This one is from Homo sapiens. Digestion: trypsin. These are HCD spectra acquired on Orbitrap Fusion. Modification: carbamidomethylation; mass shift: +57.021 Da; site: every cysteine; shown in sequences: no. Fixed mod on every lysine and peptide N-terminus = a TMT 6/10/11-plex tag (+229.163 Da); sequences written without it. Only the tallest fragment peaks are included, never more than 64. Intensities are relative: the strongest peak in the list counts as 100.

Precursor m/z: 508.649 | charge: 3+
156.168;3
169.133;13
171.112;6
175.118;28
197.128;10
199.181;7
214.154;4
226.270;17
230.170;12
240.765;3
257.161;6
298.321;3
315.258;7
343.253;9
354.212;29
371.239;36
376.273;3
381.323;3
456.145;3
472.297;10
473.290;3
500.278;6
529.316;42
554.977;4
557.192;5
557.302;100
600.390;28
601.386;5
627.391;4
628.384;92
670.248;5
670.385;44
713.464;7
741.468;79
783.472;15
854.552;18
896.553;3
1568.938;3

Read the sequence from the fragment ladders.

The precursor m/z of 508.649 at charge 3+ translates to a neutral mass of 1522.925 Da.

y series (read from the C-terminus; start 19.018, water plus a proton):
y1 175.118: +156.100 = R
y3 371.239: +196.121 = maybe P + V; order not shown
y4 500.278: +129.039 = E
y5 557.302: +57.024 = G
y6 670.385: +113.083 = L/I
y7 783.472: +113.087 = L/I
y8 896.553: +113.081 = L/I
Subtract the last y ion from the whole peptide (MH+): 627.38 = a gap that this step does not resolve

b-ion ladder, read starting at the N-terminus, from a single proton (1.007):
b1 343.253: +342.246 = L/I with the terminal +229.16
b2 472.297: +129.044 = E
b3 529.316: +57.019 = G
b4 628.384: +99.068 = V
b5 741.468: +113.084 = L/I
b6 854.552: +113.084 = L/I

Combined: LEGVLLLGE[196.121]R. These steps give only the mass of each gap. Any L could be I.

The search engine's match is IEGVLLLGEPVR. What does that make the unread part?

PV weighs 196.121, for the gap of 196.121.
The peptide's calculated mass is 1522.929 Da.

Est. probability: 99%
Annotation:
557.30  y5
628.38  b4
741.47  b5
670.39  y6
529.32  b3
371.24  y3
354.21  y3-NH3
175.12  y1
600.39  a4
854.55  b6
783.47  y7
169.13  internal-PV-CO
230.17  cleaved tag
472.30  b2
197.13  internal-PV
343.25  b1
315.26  a1
257.16  y2-NH3
500.28  y4
171.11  internal-LG
896.55  y8